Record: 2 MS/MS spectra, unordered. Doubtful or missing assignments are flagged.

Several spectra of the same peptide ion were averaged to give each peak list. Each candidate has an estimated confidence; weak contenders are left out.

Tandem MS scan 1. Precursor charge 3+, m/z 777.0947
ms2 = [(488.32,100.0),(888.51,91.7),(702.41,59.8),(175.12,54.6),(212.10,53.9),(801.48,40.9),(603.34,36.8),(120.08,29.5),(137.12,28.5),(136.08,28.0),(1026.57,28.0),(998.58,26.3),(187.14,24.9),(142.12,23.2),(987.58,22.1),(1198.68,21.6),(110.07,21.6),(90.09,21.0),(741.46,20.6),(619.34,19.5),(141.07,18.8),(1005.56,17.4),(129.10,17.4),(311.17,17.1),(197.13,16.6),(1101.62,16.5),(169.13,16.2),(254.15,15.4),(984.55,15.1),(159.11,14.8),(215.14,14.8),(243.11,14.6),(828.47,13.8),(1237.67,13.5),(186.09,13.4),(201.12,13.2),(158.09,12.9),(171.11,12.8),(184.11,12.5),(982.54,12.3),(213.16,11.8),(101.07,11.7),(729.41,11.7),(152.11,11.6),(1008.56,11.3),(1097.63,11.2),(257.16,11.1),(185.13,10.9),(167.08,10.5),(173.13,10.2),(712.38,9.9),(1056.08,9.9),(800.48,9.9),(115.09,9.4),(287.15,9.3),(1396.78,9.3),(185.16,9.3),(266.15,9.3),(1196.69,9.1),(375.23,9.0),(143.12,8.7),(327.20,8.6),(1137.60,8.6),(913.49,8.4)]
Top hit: [Carbamidomethyl]-LTGMAFRVPTPNVSVVDLTVR (more likely than not) / LTGM[Carbamidomethyl]AFRVPTPNVSVVDLTVR (less likely)
Same sequence; the site is what is uncertain.
Assigned peaks (top candidate): Imm-F 120.08, a1 143.12, y1-NH3 158.09, internal VP-CO 169.13, b1 171.11, internal TV-CO 173.13, y1 175.12, internal PN-CO 184.11, internal LT-CO 187.14, internal VP 197.13, internal TV 201.12, internal PN 212.10, internal LT 215.14, b2-H2O 254.15, y2-NH3 257.16, b3-H2O 311.17, y3 375.23, y4 488.32, y5 603.34, y6 702.41, b13-H2O 2+ 712.38, y7 801.48, y8 888.51, y9 987.58, y10 1101.62, y11 1198.68, y13 1396.78

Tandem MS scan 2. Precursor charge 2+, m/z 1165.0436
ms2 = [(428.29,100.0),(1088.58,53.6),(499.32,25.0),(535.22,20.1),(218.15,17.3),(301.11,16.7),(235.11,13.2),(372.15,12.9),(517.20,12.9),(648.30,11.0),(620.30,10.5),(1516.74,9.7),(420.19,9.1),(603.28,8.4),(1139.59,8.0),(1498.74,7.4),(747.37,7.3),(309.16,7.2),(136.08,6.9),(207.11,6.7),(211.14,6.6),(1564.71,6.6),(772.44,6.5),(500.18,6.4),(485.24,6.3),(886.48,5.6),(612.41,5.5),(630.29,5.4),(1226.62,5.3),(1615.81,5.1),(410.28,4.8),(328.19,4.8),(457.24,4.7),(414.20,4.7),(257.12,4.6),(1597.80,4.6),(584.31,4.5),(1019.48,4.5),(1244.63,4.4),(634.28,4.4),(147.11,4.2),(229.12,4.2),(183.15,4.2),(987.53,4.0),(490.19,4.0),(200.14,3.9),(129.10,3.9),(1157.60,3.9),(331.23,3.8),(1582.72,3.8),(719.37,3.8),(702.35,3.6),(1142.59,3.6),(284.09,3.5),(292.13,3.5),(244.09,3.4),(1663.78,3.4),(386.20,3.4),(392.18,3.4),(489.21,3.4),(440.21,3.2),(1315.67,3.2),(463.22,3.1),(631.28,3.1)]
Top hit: YAGQDIVSNASC[Dioxidation]TTNC[Carbamidomethyl]LAPLAK (almost certain)
Chemical formula: C96H157N27O36S2
Assigned peaks: y1-H2O 129.10, Imm-Y 136.08, y1 147.11, internal PL-CO 183.15, y2-H2O 200.14, a2 207.11, internal PL 211.14, y2 218.15, internal DI 229.12, b2 235.11, internal QD 244.09, internal AGQ 257.12, b3 292.13, internal GQD 301.11, internal DIV 328.19, y3 331.23, internal AGQD 372.15, y4-H2O 410.28, internal GQDI 414.20, b4 420.19, y4 428.29, internal TNC[Carbamidomethyl]L 489.21, y5 499.32, b5-H2O 517.20, b5 535.22, y6 612.41, a6 620.30, b6-H2O 630.29, b6-NH3 631.28, b6 648.30, a7 719.37, b7 747.37, y7 772.44, y8 886.48, y9 987.53, b10 1019.48, y10 1088.58, y15-H2O 1564.71, y15 1582.72, y16-H2O 1663.78

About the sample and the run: The sample material stems from Escherichia coli. Fragmentation by HCD.